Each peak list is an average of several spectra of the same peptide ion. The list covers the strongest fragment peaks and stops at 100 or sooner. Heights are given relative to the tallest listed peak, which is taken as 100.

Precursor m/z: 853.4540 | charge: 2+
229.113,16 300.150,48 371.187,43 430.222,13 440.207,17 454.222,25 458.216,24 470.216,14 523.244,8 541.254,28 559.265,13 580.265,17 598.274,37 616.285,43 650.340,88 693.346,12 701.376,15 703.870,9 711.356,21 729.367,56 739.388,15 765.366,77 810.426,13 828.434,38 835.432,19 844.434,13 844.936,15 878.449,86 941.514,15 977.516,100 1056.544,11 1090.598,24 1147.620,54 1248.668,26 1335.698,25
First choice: DIAASTGIVLDPVYSGK (prob. 0.99)
Mods: none | Elemental formula: C76H124N18O26 | Backbone bonds with an ion: 11 of 16 | Order taken from the database: D1-I2, P12-V13, Y14-K17
Assignments: [(229.113, "b2"), (300.150, "b3"), (371.187, "b4"), (430.222, "a5"), (440.207, "b5-H2O"), (454.222, "y4"), (458.216, "b5"), (541.254, "b6-H2O"), (559.265, "b6"), (598.274, "b7-H2O"), (616.285, "b7"), (650.340, "y6"), (701.376, "a8"), (703.870, "y14^2+"), (711.356, "b8-H2O"), (729.367, "b8"), (739.388, "y15^2+"), (765.366, "y7"), (810.426, "b9-H2O"), (828.434, "b9"), (844.434, "parent-H2O^2+"), (844.936, "parent-NH3^2+"), (878.449, "y8"), (941.514, "b10"), (977.516, "y9"), (1056.544, "b11"), (1090.598, "y10"), (1147.620, "y11"), (1248.668, "y12"), (1335.698, "y13")]

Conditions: Sample species: Zea mays. Fragmented using CID.